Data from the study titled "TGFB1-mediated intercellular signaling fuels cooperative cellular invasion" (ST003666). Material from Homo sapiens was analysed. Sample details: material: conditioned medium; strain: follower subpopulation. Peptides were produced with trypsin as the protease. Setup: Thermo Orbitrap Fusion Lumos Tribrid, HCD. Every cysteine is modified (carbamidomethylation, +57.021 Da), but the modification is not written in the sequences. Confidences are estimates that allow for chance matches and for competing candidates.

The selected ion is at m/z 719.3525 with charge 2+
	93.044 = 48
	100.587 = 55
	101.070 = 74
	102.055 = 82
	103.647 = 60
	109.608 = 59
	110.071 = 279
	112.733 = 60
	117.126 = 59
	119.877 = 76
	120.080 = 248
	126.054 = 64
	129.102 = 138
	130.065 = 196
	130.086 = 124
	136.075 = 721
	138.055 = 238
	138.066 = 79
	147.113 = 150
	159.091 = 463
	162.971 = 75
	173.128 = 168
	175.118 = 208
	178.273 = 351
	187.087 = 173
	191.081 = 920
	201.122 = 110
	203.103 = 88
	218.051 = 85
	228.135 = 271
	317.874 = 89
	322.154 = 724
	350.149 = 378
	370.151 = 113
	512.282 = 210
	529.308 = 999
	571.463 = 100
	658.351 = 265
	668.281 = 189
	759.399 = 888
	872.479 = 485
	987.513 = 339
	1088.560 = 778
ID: YWTDITEPSIGR
Probability: 99%
Chemical formula: C65H96N16O21 | Backbone bonds with an ion: 7 of 11 | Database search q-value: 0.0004 | From protein: Nidogen-1 (NID1, P14543) | Position in protein: 993-1004 | Order not shown by the fragments: Y1-W2, P8-G11
Peak assignments: 175.118 (y1 +R), 529.308 (y5), 658.351 (y6 +E), 759.399 (y7 +T), 872.479 (y8 +I), 987.513 (y9 +D), 1088.560 (y10 +T), 350.149 (b2 +YW), 512.282 (y5-NH3), 322.154 (a2), 173.128 (int SI-CO), 201.122 (int SI), 102.055 (imm(E)), 136.075 (imm(Y)), 159.091 (imm(W))